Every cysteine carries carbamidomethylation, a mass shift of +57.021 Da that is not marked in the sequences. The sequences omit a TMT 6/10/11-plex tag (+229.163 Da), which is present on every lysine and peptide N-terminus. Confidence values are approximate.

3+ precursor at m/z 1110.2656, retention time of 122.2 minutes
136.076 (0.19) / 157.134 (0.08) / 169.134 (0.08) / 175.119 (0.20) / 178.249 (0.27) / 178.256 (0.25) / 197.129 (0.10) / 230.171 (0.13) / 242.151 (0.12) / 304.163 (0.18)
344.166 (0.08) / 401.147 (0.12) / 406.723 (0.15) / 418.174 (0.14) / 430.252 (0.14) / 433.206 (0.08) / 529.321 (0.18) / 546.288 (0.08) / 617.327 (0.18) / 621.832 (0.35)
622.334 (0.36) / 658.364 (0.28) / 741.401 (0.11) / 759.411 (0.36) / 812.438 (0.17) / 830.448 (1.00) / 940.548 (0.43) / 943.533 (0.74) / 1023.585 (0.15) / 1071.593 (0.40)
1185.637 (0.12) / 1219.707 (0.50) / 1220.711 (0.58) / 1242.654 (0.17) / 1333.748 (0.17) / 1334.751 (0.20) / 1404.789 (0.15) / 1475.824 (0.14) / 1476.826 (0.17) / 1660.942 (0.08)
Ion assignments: 175.119 y1 +R, 304.163 y2 +E, 433.206 y3 +E, 546.288 y4 +I, 617.327 y5 +A, 940.548 y8 +PLI, 430.252 b2 +EA, 529.321 b3 +V, 658.364 b4 +E, 759.411 b5 +T, 830.448 b6 +A, 943.533 b7 +L, 1071.593 b8 +Q, 1185.637 b9 +N, 1242.654 b10 +G, 1023.585 y9-CH4SO, 1219.707 y11-CH4SO, 1333.748 y12-CH4SO, 1404.789 y13-CH4SO, 1475.824 y14-CH4SO, 741.401 b5-H2O, 812.438 b6-H2O, 169.134 internal PV-CO, 197.129 internal PV, 242.151 internal LQ, 344.166 internal PVM(ox), 136.076 Imm-Y, 230.171 whole tag, 1220.711 y11-CH4SO isotope, 1334.751 y12-CH4SO isotope, 1476.826 y14-CH4SO isotope
Plausible peptides:
1. EAVETALQNGYTVAIAANPVM(ox)PLIAIEER (confidence 50%)
2. EAVETALQNGYTVAIAANPVM(ox)PLLAIEER (confidence 50%)
These differ only by I and L, which have the same mass.
Observed mass: 3327.775 Da

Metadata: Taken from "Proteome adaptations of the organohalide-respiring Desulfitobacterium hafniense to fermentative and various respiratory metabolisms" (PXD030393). Sample organism: Desulfitobacterium hafniense DCB-2. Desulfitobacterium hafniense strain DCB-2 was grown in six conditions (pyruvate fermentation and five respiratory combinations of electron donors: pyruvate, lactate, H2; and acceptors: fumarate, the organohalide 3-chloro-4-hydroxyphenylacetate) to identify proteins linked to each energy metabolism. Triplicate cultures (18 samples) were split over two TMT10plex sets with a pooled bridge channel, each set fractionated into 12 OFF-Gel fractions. Conditions of this sample: strain: DCB-2; material: cells; extract: OFF-Gel peptide fraction; fraction: 01. Digestion enzyme: trypsin. Fragmentation by HCD; spectra measured on Orbitrap Fusion Lumos.